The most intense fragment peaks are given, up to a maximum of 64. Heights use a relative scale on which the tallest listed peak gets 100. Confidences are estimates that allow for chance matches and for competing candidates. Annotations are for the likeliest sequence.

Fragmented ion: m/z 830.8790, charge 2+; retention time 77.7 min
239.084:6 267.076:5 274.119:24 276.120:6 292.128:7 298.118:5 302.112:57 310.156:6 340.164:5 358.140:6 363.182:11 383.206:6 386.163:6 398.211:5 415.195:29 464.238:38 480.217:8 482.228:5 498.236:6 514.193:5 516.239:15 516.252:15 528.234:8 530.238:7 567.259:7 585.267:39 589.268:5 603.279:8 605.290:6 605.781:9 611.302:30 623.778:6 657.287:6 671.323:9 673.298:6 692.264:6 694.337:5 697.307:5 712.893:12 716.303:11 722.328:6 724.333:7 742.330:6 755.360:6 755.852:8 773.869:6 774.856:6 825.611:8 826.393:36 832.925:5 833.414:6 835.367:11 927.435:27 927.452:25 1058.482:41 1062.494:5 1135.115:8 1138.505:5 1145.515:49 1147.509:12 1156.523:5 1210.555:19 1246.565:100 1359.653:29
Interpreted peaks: y3+ 363.182 | y4+ 464.238 | y5+ 611.302 | y7+ 826.393 | y8+ 927.435 | y9+ 1058.482 | y10+ 1145.515 | y11+ 1246.565 | y11++ 623.778 | y12+ 1359.653 | b2+ 302.112 | b3+ 415.195 | b4+ 516.252 | b5+ 603.279 | b7+ 835.367 | y6-NH3+ 722.328 | y12-H2O++ 671.323 | b4-H2O+ 498.236 | b5-H2O+ 585.267 | b6-H2O+ 716.303 | a2+ 274.119
Suggested sequence: DWITSMTSQFTESK
Confidence: 99%
Other possibilities: nothing close
Molecular formula: C72H109N17O26S
Monoisotopic mass: 1659.7450 Da
Error: -1.0 ppm
Share of listed intensity explained: 65%
Bond coverage: 9 of 13
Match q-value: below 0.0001
Protein's organism: Flavobacterium johnsoniae

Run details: The sample analysed here came from Flavobacterium johnsoniae. Experimental condition: medium: CYE medium. Digestion was done with trypsin. Note that the instrument was timsTOF Pro.